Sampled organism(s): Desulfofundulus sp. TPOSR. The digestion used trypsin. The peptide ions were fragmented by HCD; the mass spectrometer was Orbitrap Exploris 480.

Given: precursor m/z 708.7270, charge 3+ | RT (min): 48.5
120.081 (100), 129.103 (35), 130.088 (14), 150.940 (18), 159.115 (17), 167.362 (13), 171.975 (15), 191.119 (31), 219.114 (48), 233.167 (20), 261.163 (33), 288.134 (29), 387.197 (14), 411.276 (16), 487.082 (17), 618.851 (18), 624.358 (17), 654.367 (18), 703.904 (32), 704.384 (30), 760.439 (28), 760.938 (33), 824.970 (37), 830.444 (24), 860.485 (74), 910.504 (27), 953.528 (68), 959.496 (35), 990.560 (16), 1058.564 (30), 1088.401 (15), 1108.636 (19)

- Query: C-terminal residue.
  Arginine, R.

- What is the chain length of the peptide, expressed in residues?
  Length: 19 residues.

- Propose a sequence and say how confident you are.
  FASVAELVAQIQKDIHQAR
Match probability: 0.99
Competing matches: none close

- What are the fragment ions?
  120.081 -> imm F, 860.485 -> y_15++, 953.528 -> y_17++, 219.114 -> b_2, 824.970 -> y_14++, 760.938 -> y_13++ isotope, 703.904 -> y_12++, 191.119 -> a_2, 288.134 -> b_3-H2O, 760.439 -> y_13++, 1108.636 -> y_9, 618.851 -> y_10++, 654.367 -> y_11++, 624.358 -> y_5, 387.197 -> b_4-H2O

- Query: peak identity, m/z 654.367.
  mz=654.367; ion=y_11++; description=the last 11 residues (AQIQKDIHQAR), charge 2+

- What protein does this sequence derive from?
  Riboflavin biosynthesis protein (SAMN02745219_00311, A0A1M6B508, Desulfofundulus thermosubterraneus), residues 287 to 305.

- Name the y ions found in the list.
  y5, y9, y10, y11, y12, y13, y14, y15 and y17.

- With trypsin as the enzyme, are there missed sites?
  The sequence shows 1: after K13.